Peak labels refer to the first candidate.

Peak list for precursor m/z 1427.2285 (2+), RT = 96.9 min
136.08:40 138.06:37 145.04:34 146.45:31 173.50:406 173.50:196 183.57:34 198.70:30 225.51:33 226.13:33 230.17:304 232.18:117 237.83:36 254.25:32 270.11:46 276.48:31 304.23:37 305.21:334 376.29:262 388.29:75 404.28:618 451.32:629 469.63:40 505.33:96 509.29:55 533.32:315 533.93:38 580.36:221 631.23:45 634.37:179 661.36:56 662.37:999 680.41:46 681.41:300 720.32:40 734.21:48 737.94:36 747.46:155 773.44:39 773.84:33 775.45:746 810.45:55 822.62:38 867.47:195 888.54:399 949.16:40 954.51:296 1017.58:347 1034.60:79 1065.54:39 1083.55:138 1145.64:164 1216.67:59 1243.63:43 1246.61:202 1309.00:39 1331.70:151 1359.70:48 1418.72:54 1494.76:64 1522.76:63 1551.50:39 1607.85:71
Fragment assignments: y1 (451.32), y2 (580.36), y3 (681.41), y4 (810.45), y5 (867.47), y6 (954.51), y7 (1083.55), y8 (1246.61), y9 (1359.70), y10 (1522.76), b1 (404.28), b2 (533.32), b3 (662.37), b4 (775.45), b5 (888.54), b6 (1017.58), b7 (1145.64), b8 (1216.67), b9 (1331.70), b10 (1494.76), b11 (1607.85), y7-H2O (1065.54), a1 (376.29), a2 (505.33), a3 (634.37), a4 (747.46), parent-NH3++ (1418.72), Y immonium (136.08), tag ion (305.21)
Possible peptides: {"[+304.2071]-VEEILEQADYLYESGETEK[+304.2071]": 0.99}
Mods: a TMTpro tag on the N-terminus and a TMTpro tag on K19 | Elemental formula: C114[13C]14H199N23[15N]4O45 | Calculated mass: 2852.4464 Da | Precursor mass error: -1.4 ppm | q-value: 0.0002 | From protein: Regulator of microtubule dynamics protein 1 (Rmdn1, Q4G069) | Protein positions: 83-101 | Species: Rattus norvegicus | Precursor neutral mass: 2852.442 Da

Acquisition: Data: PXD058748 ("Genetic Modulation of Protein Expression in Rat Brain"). The sample originates from Rattus norvegicus. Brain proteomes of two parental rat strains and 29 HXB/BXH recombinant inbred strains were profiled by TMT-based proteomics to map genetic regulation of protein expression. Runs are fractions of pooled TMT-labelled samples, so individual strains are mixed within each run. Recorded for this sample: material: whole brain. Cleaved with trypsin. The mass spectrometer used was Orbitrap Fusion, with HCD as the fragmentation method.